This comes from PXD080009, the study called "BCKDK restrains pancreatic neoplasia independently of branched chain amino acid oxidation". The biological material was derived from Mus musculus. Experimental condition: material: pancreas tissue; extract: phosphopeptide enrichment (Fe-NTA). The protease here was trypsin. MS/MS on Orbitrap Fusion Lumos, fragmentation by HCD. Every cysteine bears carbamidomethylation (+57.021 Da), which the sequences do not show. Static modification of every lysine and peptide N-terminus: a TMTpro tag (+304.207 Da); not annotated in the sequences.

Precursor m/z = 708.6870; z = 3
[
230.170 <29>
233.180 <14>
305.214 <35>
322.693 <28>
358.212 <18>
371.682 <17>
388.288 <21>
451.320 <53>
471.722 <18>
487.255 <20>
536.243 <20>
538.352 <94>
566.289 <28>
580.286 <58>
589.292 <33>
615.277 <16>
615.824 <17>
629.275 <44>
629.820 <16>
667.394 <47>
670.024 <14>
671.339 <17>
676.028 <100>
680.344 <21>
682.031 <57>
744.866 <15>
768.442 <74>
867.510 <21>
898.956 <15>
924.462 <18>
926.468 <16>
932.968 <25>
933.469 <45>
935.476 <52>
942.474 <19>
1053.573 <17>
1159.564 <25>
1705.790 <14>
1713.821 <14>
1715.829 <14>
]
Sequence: NRS(+79.97)AEEGEVTESK
Confidence: 99%
Modifications: phosphorylation on S3 | Theoretical neutral mass: 2123.0393 Da | Mass error: -0.1 ppm | Backbone bonds with an ion: 9 of 12 | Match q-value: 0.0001 | From protein: 182 kDa tankyrase-1-binding protein (Tnks1bp1, P58871) | Organism: Mus musculus | Order not fixed by the main ion series: R2-S3, A4-E5, G7-E8
Interpreted peaks:
  305.214 cleaved tag
  322.693 b3-H3PO4²⁺
  358.212 b4-H3PO4²⁺
  371.682 b3²⁺
  451.320 y1
  471.722 b5²⁺
  487.255 b6-H3PO4²⁺
  536.243 b6²⁺
  538.352 y2
  580.286 b8-H3PO4²⁺
  629.275 b8²⁺
  629.820 b9-H3PO4²⁺
  667.394 y3
  676.028 precursor-H3PO4³⁺
  680.344 b10-H3PO4²⁺
  744.866 b11-H3PO4²⁺
  768.442 y4
  867.510 y5
  1053.573 y7
  1159.564 b8-H3PO4
  1705.790 y12